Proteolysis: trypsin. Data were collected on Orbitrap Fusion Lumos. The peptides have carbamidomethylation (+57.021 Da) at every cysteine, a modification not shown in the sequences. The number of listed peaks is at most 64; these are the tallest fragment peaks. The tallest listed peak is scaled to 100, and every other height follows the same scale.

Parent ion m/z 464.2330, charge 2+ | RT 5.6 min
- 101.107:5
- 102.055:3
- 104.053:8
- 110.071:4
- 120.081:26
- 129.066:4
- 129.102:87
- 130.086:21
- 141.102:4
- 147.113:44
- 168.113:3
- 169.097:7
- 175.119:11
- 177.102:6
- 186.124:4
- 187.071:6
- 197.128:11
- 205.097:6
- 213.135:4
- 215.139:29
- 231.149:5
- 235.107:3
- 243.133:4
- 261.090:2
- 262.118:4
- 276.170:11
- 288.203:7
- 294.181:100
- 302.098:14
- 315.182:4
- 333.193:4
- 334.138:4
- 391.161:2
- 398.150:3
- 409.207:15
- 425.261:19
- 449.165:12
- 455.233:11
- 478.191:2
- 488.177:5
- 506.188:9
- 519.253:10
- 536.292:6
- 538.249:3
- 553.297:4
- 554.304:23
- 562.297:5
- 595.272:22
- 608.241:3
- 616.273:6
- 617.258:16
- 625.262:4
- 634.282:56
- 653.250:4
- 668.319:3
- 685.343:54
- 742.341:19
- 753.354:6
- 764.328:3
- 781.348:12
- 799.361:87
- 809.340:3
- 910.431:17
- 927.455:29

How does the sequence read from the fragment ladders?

The precursor ion (m/z 464.2330, charge 2+) has a neutral mass of 926.451 Da.

y series from the C-terminal end, starting value H2O + H+ (19.018):
y1 147.113: +128.095 = K
y2 294.181: +147.068 = F
y3 409.207: +115.026 = D
y4 538.249: +129.042 = E
y5 595.272: +57.023 = G
y6 742.341: +147.069 = F
y7 799.361: +57.020 = G
Final y -> MH+: 128.10 = K

Stepping through the b ions from the N-terminus, beginning from a proton (1.007):
b2 186.124: +185.117 = tentatively G + K, order unknown
b3 333.193: +147.069 = F
b(n) 519.253: +186.060 = tentatively W, or A + D, or E + G, order unknown
b(n) 634.282: +115.029 = D
b(n) 781.348: +147.066 = F
(MH+ - H2O) less the final b ion: 128.10 = K

The peptide comes out as KGFGEDFK, calculated mass 926.450 Da.

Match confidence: confident, 99%
Peaks accounted for:
a1+ 101.107
immonium E 102.055
immonium F 120.081
y1-H2O+ 129.102
y1-NH3+ 130.086
y1+ 147.113
b2-H2O+ 168.113
b2-NH3+ 169.097
int(GF-CO) 177.102
b2+ 186.124
int(GE) 187.071
int(GF) 205.097
int(GFG) 262.118
y2-H2O+ 276.170
y2+ 294.181
int(GED) 302.098
b3-H2O+ 315.182
b3+ 333.193
int(FGE) 334.138
int(GFGE) 391.161
y3+ 409.207
int(FGED) 449.165
b5+ 519.253
y4+ 538.249
y5+ 595.272
b6-H2O+ 616.273
b6-NH3+ 617.258
b6+ 634.282
y6+ 742.341
a7+ 753.354
b7-NH3+ 764.328
b7+ 781.348
y7+ 799.361
parent+ 927.455